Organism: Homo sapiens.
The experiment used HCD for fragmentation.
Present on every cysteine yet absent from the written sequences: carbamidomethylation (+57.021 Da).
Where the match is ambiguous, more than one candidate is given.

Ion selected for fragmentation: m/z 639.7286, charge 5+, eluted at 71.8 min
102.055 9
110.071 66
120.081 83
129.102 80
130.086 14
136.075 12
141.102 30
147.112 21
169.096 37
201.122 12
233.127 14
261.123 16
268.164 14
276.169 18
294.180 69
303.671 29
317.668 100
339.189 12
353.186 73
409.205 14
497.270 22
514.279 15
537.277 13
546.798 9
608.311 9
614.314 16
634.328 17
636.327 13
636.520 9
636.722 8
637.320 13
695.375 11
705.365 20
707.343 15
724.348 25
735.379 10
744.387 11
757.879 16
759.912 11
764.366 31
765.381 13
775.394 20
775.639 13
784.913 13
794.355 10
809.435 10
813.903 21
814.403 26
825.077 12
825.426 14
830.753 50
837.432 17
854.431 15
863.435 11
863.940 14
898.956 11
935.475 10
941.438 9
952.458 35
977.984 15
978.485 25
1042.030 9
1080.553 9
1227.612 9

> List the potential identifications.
{"PAVTQHAPYFKGTAVVNGEFKDLSLDDFK": "secure, 99%"}

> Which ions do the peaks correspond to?
102.055 immonium E, 110.071 immonium H, 120.081 immonium F, 129.102 y1-H2O, 130.086 y1-NH3, 136.075 immonium Y, 141.102 a2, 147.112 y1, 169.096 b2, 201.122 int VT, 233.127 int PY-CO, 261.123 int PY, 268.164 b3, 276.169 y2-H2O, 294.180 y2, 317.668 b6^2+, 353.186 b7^2+, 409.205 y3, 497.270 b5, 614.314 y10^2+, 634.328 b6, 636.327 precursor-NH3^5+, 637.320 y5, 705.365 b7, 707.343 y12^2+, 724.348 y6, 735.379 b14^2+, 764.366 y13^2+, 784.913 b15^2+, 813.903 y14^2+, 814.403 y14^2+ isotope, 830.753 y22^3+, 837.432 y7, 854.431 y23^3+, 863.435 y15^2+, 863.940 y15^2+ isotope, 898.956 y16^2+, 952.458 y8, 977.984 y18^2+, 978.485 y18^2+ isotope, 1042.030 y19^2+, 1080.553 y9, 1227.612 y10

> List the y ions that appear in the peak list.
y1, y2, y3, y5, y6, y7, y8, y9, y10, y12, y13, y14, y15, y16, y18, y19, y22 and y23.